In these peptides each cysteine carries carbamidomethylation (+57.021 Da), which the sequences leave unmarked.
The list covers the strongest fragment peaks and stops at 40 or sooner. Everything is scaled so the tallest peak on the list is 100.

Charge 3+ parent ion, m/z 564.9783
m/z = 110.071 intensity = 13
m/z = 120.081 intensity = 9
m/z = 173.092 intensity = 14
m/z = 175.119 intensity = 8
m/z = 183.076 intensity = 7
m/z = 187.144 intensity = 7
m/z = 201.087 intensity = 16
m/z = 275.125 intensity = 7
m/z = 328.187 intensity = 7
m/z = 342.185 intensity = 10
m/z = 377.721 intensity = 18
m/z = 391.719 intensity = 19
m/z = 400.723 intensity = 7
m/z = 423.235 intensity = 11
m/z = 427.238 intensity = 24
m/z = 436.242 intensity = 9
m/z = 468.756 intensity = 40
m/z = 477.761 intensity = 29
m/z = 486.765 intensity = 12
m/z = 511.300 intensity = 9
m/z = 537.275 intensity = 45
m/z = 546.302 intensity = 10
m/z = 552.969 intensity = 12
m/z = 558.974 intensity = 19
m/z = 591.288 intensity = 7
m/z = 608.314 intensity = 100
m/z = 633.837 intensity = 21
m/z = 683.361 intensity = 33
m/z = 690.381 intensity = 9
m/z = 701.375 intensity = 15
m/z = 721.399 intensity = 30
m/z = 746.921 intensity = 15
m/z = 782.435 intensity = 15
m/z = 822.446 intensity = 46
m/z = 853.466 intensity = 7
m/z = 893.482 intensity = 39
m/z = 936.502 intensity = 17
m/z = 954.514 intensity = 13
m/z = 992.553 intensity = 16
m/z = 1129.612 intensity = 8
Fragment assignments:
  175.12 y(1) +R
  423.24 y(3) +TF
  537.28 y(4) +N
  608.31 y(5) +A
  721.40 y(6) +I
  822.45 y(7) +T
  893.48 y(8) +A
  992.55 y(9) +V
  1129.61 y(10) +H
  633.84 y(11)++ +H
  690.38 y(12)++ +L
  746.92 y(13)++ +L
  782.44 y(14)++ +A
  201.09 b(2) +EA
  701.38 b(6)
  400.72 b(7)++ +V
  436.24 b(8)++ +A
  486.77 b(9)++ +T
  591.29 y(5)-NH3
  183.08 b(2)-H2O
  546.30 b(5)-H2O
  683.36 b(6)-H2O
  342.19 b(6)-H2O++
  391.72 b(7)-H2O++
  853.47 b(8)-H2O
  427.24 b(8)-H2O++
  954.51 b(9)-H2O
  477.76 b(9)-H2O++
  173.09 a(2)
  558.97 parent-H2O+++
  275.13 internal-HH
  110.07 H immonium
  120.08 F immonium
Rank 1: EALLHHVATIANTFR
P(correct): 0.99
Mods: none; Molecular formula: C76H121N23O21; Share of listed intensity explained: 85%; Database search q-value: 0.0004; Residues whose order the peaks leave open: T13-F14

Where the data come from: Experimental condition: run type: standard; material: synthetic tryptic peptide pool. Precursors were fragmented using HCD; instrument: Orbitrap Fusion ETD. The peptides are synthetic standards.